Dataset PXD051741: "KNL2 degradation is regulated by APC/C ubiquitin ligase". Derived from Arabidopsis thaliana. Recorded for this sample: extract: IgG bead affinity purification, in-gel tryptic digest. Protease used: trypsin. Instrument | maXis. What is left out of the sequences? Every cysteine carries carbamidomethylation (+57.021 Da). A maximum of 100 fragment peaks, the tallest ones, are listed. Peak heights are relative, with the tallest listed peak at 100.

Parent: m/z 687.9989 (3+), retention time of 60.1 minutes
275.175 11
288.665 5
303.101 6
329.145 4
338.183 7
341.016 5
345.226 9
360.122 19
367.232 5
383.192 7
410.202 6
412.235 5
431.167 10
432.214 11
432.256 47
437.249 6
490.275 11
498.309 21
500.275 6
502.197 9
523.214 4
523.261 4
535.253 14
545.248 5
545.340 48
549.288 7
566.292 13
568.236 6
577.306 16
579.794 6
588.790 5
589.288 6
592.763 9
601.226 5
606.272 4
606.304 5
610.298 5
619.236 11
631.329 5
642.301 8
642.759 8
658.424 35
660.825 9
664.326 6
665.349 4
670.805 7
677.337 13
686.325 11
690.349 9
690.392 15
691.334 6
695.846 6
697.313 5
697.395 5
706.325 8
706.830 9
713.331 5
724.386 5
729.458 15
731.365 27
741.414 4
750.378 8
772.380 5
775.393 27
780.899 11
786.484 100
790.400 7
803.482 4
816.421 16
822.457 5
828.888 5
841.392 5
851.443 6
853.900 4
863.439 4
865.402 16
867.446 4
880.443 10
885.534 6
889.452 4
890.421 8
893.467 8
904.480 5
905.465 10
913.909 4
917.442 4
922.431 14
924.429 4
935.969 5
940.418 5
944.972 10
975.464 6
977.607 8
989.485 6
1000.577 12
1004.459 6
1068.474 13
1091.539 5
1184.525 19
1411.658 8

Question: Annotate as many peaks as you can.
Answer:
- 275.175: y2 +QK
- 412.235: y3 +H
- 549.288: y4 +H
- 664.326: y5 +D
- 905.465: y8 +GLA
- 1091.539: y9 +W
- 631.329: y11(2+) +GL
- 695.846: y12(2+) +E
- 731.365: y13(2+) +A
- 780.899: y14(2+) +V
- 816.421: y15(2+) +A
- 880.443: y17(2+) +GA
- 944.972: y18(2+) +E
- 303.101: b2 +[Acetyl]-ME
- 360.122: b3 +G
- 431.167: b4 +A
- 502.197: b5 +A
- 772.380: y14-NH3(2+)
- 935.969: y18-H2O(2+)

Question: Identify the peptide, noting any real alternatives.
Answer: [Acetyl]-MEGAAVAEGLWGLADHHQK
Estimated probability: 99%
Lower-ranked matches: nothing close

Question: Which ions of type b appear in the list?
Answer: b2, b3, b4 and b5.